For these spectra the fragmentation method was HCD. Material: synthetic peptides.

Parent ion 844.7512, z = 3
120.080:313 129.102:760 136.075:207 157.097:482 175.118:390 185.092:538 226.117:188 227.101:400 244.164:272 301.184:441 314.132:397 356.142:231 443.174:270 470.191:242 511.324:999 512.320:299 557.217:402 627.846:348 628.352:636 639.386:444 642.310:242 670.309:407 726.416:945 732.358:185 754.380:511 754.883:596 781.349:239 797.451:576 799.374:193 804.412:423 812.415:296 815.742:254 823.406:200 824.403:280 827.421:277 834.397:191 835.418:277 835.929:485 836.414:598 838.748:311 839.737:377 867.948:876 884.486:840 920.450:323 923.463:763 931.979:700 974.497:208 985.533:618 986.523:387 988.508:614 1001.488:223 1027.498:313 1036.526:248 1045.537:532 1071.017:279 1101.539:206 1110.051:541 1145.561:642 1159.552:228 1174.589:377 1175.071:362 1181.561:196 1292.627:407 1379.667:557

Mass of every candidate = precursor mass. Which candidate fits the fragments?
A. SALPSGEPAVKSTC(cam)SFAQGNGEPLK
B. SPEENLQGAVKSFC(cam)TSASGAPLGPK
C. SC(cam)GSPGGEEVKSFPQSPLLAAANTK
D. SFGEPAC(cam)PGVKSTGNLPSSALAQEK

B; SPEENLQGAVKSFC(cam)TSASGAPLGPK. A count of matched b and y ions gives 1 for A, 23 for B, 0 for C and 0 for D.

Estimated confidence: 99%
Peak labels:
- 244.164: y2
- 301.184: y3
- 511.324: y5
- 639.386: y7
- 726.416: y8
- 797.451: y9
- 884.486: y10
- 985.533: y11
- 1145.561: y12
- 1292.627: y13
- 1379.667: y14
- 754.380: y15++
- 867.948: y18++
- 931.979: y19++
- 988.508: y20++
- 1045.537: y21++
- 1110.051: y22++
- 1174.589: y23++
- 815.742: y24+++
- 185.092: b2
- 314.132: b3
- 443.174: b4
- 557.217: b5
- 670.309: b6
- 129.102: y1-H2O
- 923.463: y19-NH3++
- 1036.526: y21-H2O++
- 1101.539: y22-NH3++
- 781.349: b7-NH3
- 157.097: a2
- 642.310: a6
- 838.748: precursor-H2O+++
- 226.117: int(GAP)
- 227.101: int(PE)
- 470.191: int(PEEN)
- 120.080: imm. F
- 754.883: y15++ M+1